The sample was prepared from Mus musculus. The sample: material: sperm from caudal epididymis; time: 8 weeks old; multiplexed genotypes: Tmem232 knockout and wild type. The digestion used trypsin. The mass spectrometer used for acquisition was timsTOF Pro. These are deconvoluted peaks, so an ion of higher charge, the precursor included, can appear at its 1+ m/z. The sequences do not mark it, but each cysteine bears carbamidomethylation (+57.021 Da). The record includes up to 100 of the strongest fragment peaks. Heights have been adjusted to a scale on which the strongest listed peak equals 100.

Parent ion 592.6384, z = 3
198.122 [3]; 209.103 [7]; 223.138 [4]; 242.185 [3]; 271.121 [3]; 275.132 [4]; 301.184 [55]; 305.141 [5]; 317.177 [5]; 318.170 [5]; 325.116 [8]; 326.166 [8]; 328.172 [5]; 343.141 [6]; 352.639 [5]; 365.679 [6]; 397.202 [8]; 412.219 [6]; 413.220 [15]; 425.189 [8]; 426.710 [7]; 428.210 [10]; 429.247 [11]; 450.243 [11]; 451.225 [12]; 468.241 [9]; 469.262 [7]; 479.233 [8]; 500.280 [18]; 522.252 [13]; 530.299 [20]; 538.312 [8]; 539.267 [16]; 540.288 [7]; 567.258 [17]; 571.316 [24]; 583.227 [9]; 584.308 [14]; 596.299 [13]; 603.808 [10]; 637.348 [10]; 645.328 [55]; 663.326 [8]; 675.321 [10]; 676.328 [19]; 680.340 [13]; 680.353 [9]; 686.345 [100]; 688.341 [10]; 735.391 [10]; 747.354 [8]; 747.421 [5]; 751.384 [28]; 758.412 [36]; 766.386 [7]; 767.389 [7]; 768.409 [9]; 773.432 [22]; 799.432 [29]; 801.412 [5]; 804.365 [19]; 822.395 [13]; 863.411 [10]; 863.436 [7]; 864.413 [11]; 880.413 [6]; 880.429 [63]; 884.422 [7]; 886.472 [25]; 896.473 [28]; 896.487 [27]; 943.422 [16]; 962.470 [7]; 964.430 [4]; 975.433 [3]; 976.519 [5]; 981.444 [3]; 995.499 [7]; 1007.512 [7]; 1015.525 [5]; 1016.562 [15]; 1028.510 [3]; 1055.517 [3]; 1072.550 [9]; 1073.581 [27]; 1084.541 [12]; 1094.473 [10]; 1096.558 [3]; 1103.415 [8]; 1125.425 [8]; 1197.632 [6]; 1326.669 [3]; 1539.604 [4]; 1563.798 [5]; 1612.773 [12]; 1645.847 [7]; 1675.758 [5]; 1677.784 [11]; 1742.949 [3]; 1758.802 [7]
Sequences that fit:
1) NPFAHLAEPLDAAQPGK (high)
Chemical formula: C80H122N22O24; Matched intensity: 40%; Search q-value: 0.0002; Source protein: Cytoplasmic aconitate hydratase (Aco1, P28271); Location: 3-19; Order taken from the database: N1-H5, P15-K17
Matched peaks: 275.132 b5-H2O++, 301.184 y3, 412.219 y4-NH3, 429.247 y4, 451.225 HLAE internal, 468.241 PLDAA internal, 500.280 y5, 539.267 a5, 567.258 b5, 571.316 y6, 596.299 PLDAAQ internal, 663.326 b6-NH3, 680.353 b6, 686.345 y7, 751.384 b7, 799.432 y8, 863.411 b8-NH3, 864.413 b8-NH3 13C, 880.429 b8, 896.487 y9, 1007.512 y10-H2O, 1072.550 b10-H2O, 1096.558 y11, 1612.773 b16-NH3